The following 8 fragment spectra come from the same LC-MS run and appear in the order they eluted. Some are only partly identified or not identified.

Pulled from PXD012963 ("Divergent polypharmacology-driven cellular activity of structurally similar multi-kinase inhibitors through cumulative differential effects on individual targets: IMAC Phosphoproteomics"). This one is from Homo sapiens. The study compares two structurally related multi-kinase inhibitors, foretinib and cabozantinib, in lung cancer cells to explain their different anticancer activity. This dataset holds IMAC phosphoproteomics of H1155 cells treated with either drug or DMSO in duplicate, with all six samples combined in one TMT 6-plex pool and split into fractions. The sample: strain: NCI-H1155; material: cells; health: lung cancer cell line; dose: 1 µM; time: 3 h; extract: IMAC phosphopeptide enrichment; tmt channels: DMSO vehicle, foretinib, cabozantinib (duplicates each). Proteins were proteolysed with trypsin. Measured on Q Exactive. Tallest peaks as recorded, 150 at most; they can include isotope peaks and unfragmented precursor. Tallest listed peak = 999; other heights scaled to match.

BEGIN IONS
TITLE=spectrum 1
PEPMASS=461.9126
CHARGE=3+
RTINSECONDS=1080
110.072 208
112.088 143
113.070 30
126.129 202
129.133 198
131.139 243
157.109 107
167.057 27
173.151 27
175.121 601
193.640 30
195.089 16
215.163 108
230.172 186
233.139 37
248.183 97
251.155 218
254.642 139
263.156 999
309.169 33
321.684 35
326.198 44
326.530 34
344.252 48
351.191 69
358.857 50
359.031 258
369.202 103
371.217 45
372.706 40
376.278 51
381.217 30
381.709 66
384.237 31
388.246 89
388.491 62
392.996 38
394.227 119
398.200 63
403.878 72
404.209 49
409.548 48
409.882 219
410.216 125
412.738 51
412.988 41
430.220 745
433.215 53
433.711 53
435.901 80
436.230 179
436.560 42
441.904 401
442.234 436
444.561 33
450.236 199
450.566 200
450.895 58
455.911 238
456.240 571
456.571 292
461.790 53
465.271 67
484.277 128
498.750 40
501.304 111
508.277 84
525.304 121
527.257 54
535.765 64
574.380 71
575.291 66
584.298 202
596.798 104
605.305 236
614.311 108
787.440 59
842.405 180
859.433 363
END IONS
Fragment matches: 110.072 is Imm-H, 112.088 is Imm-R-NH3, 126.129 is reporter ion, 129.133 is reporter ion, 131.139 is reporter ion, 157.109 is y1-H2O+, 175.121 is y1+, 193.640 is b1++, 195.089 is internal-HG, 230.172 is cleaved tag, 251.155 is b2++, 254.642 is y4-NH3++, 263.156 is y4++, 351.191 is internal-HGR, 371.217 is y3-NH3+, 372.706 is b4++, 388.246 is y3+, 430.220 is b5++, 433.215 is y7-H2O++, 433.711 is y7-NH3++, 455.911 is prec-H2O+++, 456.240 is prec-NH3+++, 456.571 is prec-NH3+++ 13C, 484.277 is b2-NH3+, 498.750 is b6++, 501.304 is b2+, 508.277 is y4-NH3+, 525.304 is y4+, 527.257 is b7++, 596.798 is b8-NH3++, 842.405 is b5-NH3+, 859.433 is b5+
Proposed sequence: [TMT6plex]-RDWGDHGRR
Est. probability: 0.90
Modifications: a TMT 6/10/11-plex tag on the N-terminus | Chemical formula: C55[13C]4H91N22[15N]O16 | Calculated mass: 1382.7119 Da | Error: +3.0 ppm | Bond coverage: 7 of 8 | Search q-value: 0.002 | From protein: Scaffold attachment factor B1 (SAFB, Q15424)

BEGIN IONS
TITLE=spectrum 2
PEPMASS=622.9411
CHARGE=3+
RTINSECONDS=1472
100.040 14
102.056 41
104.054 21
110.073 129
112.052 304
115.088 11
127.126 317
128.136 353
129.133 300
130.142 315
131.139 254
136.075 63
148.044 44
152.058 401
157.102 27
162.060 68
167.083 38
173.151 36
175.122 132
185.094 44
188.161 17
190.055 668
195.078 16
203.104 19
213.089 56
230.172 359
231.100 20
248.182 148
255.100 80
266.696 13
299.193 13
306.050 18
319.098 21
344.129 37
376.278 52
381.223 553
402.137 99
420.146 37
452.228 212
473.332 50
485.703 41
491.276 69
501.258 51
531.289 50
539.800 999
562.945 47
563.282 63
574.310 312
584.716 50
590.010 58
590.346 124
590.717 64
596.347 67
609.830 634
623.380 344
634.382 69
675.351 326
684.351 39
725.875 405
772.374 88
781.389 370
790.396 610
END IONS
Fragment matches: 102.056 is Imm-E, 104.054 is Imm-M, 127.126 is reporter ion, 128.136 is reporter ion, 129.133 is reporter ion, 130.142 is reporter ion, 131.139 is reporter ion, 136.075 is Imm-Y, 162.060 is a1+, 175.122 is y1+, 190.055 is b1+, 203.104 is internal-ET-CO, 213.089 is internal-ET-H2O, 230.172 is cleaved tag, 231.100 is internal-ET, 255.100 is b2-CH4SO+, 319.098 is b2+, 402.137 is b3-H2O+, 420.146 is b3+, 452.228 is y3+, 491.276 is y6++, 531.289 is y7-NH3++, 539.800 is y7++, 574.310 is y8-H3PO4++, 609.830 is y9-H3PO4++, 675.351 is y10-H3PO4++, 725.875 is y11-H3PO4++, 790.396 is y12-H3PO4++
Proposed sequence: [Acetyl]-M[Oxidation]ETMAS[Phospho]PGK[TMT6plex]DNYR
Est. probability: 0.98
Modifications: acetylation on the N-terminus, oxidation on M1, phosphorylation on S6 and a TMT 6/10/11-plex tag on K9 | Chemical formula: C71[13C]4H121N19[15N]O29PS2 | Calculated mass: 1865.7892 Da | Error: +6.6 ppm | Bond coverage: 7 of 12 | From protein: Importin subunit alpha-7 (KPNA6, O60684)

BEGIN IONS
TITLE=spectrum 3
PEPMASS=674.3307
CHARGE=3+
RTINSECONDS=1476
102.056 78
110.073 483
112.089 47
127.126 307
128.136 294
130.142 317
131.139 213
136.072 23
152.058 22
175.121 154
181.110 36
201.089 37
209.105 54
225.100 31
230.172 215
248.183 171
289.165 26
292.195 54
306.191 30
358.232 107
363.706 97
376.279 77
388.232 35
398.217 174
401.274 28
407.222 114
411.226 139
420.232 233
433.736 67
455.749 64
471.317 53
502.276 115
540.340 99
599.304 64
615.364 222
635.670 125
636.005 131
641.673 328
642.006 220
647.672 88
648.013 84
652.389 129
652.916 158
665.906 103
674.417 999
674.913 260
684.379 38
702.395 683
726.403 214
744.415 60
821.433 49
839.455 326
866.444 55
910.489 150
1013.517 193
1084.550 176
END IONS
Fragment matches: 102.056 is Imm-E, 110.073 is Imm-H, 112.089 is Imm-R-NH3, 127.126 is reporter ion, 128.136 is reporter ion, 130.142 is reporter ion, 131.139 is reporter ion, 175.121 is y1+, 181.110 is internal-AH-CO, 201.089 is internal-AE, 209.105 is internal-AH, 225.100 is internal-HS, 230.172 is cleaved tag, 289.165 is y2+, 358.232 is b1+, 388.232 is y3+, 411.226 is y7-H2O++, 420.232 is y7++, 455.749 is y8++, 471.317 is b2+, 502.276 is y4+, 540.340 is b3-H3PO4+, 599.304 is y11++, 615.364 is y5+, 641.673 is prec-H3PO4+++, 642.006 is prec-H3PO4+++ 13C, 684.379 is y6-H2O+, 702.395 is y6+, 726.403 is b5-H3PO4+, 839.455 is y7+, 910.489 is y8+, 1013.517 is b8-H3PO4+, 1084.550 is b9-H3PO4+
Proposed sequence: [TMT6plex]-QLS[Phospho]ADSAEAHSLNVNR
Est. probability: 0.99
Modifications: a TMT 6/10/11-plex tag on the N-terminus and phosphorylation on S3 | Chemical formula: C77[13C]4H135N25[15N]O32P | Calculated mass: 2019.9578 Da | Error: +6.2 ppm | Bond coverage: 11 of 15 | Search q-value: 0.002 | From protein: Serine/threonine-protein kinase SIK3 (SIK3, Q9Y2K2)

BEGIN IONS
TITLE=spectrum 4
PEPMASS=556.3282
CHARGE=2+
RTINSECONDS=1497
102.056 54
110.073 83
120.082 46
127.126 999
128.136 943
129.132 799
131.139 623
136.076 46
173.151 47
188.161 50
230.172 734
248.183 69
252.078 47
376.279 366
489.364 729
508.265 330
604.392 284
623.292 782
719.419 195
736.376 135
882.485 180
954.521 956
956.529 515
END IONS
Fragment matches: 102.056 is Imm-E, 127.126 is reporter ion, 128.136 is reporter ion, 129.132 is reporter ion, 131.139 is reporter ion, 230.172 is cleaved tag, 376.279 is y1+, 489.364 is y2+, 623.292 is b6+, 736.376 is b7+
Proposed sequence: [Acetyl]-AEPVSPLK[TMT6plex]
Est. probability: 0.80
Runners-up: none of these (prob. 0.20)

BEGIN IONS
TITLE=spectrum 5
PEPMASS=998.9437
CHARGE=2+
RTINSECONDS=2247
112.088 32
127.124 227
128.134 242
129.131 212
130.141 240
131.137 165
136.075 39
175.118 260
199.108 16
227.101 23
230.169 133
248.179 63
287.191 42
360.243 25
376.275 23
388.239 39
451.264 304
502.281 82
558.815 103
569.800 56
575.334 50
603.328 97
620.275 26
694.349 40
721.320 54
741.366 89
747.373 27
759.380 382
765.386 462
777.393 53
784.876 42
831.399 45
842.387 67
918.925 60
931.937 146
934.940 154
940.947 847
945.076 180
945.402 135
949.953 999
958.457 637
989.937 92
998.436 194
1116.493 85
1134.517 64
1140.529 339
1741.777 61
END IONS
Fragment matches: 112.088 is Imm-R-NH3, 127.124 is reporter ion, 128.134 is reporter ion, 129.131 is reporter ion, 130.141 is reporter ion, 131.137 is reporter ion, 136.075 is Imm-Y, 175.118 is y1+, 230.169 is cleaved tag, 287.191 is b1+, 360.243 is a2+, 388.239 is b2+, 451.264 is y3+, 502.281 is b3+, 575.334 is a4+, 603.328 is b4+, 694.349 is y6+, 747.373 is y7-H2O+, 759.380 is b6-H3PO4+, 765.386 is y7+, 949.953 is prec-H3PO4++, 989.937 is prec-H2O++, 1134.517 is b9-H3PO4+, 1140.529 is y10+
Proposed sequence: [TMT6plex]-GTNTSS[Phospho]PYDAGADYLR
Est. probability: 0.75
Runners-up: [TMT6plex]-GTNTS[Phospho]SPYDAGADYLR (prob. 0.20)
From protein: Zinc finger protein 280C (ZNF280C, Q8ND82)

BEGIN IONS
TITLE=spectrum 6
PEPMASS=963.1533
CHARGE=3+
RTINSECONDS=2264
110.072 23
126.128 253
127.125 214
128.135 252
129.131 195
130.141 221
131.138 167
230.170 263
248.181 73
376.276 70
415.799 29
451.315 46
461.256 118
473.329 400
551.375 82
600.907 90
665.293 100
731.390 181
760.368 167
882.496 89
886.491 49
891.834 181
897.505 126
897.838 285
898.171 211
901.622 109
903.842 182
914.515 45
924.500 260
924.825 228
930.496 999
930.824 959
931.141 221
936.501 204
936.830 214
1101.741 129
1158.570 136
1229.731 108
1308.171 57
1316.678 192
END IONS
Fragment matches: 126.128 is reporter ion, 127.125 is reporter ion, 128.135 is reporter ion, 129.131 is reporter ion, 130.141 is reporter ion, 131.138 is reporter ion, 230.170 is cleaved tag, 376.276 is y1+, 415.799 is y3++, 451.315 is y4++, 461.256 is b3+, 473.329 is y2+, 551.375 is y6++, 600.907 is y7++, 760.368 is b6+, 901.622 is y4+, 930.496 is prec-H3PO4+++, 930.824 is prec-H3PO4+++ 13C, 1101.741 is y6+
Proposed sequence: [TMT6plex]-SGSPSDNS[Phospho]GAEEMEVSLAK[TMT6plex]PK[TMT6plex]
Est. probability: 0.85
Runners-up: none of these (prob. 0.15)
Modifications: a TMT 6/10/11-plex tag on the N-terminus, phosphorylation on S8, a TMT 6/10/11-plex tag on K19 and a TMT 6/10/11-plex tag on K21 | Chemical formula: C110[13C]12H203N27[15N]3O45PS | Calculated mass: 2886.4291 Da | Error: +3.1 ppm | Bond coverage: 8 of 20 | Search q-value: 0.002 | From protein: RAC-alpha serine/threonine-protein kinase (AKT1, P31749)

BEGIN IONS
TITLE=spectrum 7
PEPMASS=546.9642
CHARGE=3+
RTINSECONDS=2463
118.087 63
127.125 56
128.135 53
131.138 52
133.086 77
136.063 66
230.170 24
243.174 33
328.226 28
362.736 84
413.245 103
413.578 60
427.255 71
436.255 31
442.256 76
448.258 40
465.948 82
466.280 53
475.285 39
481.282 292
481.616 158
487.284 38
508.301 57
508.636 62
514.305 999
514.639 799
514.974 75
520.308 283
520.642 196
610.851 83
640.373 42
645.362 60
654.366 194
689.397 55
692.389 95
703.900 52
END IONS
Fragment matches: 118.087 is y1+, 127.125 is reporter ion, 128.135 is reporter ion, 131.138 is reporter ion, 230.170 is cleaved tag, 243.174 is b2++, 328.226 is b4++, 362.736 is b5-H3PO4++, 427.255 is b6-H3PO4++, 514.305 is prec-H3PO4+++, 514.639 is prec-H3PO4+++ 13C, 514.974 is prec-H3PO4+++ 13C2, 610.851 is b8++
Proposed sequence: [TMT6plex]-VRLGS[Phospho]EIRDSVV
Est. probability: 0.85
Runners-up: [TMT6plex]-VRLGSEIRDS[Phospho]VV (prob. 0.10)
Modifications: a TMT 6/10/11-plex tag on the N-terminus and phosphorylation on S5 | Chemical formula: C64[13C]4H121N19[15N]O24P | Calculated mass: 1637.8705 Da | Error: +0.2 ppm | Bond coverage: 4 of 11 | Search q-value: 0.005 | From protein: Semaphorin-4B (SEMA4B, Q9NPR2)

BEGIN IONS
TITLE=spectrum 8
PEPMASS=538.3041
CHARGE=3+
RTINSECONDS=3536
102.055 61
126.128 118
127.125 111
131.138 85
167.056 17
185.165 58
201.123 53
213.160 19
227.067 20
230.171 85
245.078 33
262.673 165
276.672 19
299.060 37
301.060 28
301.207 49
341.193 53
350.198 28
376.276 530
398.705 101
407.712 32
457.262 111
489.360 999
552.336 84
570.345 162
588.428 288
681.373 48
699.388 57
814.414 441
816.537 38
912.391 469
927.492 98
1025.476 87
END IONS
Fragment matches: 102.055 is Imm-E, 126.128 is reporter ion, 127.125 is reporter ion, 131.138 is reporter ion, 185.165 is internal-LV-CO, 213.160 is internal-LV, 227.067 is internal-ED-H2O, 230.171 is cleaved tag, 245.078 is internal-ED, 301.207 is b1+, 376.276 is y1+, 457.262 is b3-H3PO4+, 489.360 is y2+, 570.345 is b4-H3PO4+, 588.428 is y3+, 699.388 is b5-H3PO4+, 814.414 is b6-H3PO4+, 816.537 is y5+, 912.391 is b6+, 927.492 is b7-H3PO4+, 1025.476 is b7+
Proposed sequence: [TMT6plex]-ASS[Phospho]LEDLVLK[TMT6plex]
Est. probability: 0.55
Runners-up: [TMT6plex]-AS[Phospho]SLEDLVLK[TMT6plex] (prob. 0.40)
From protein: Superkiller complex protein 2 (SKIC2, Q15477)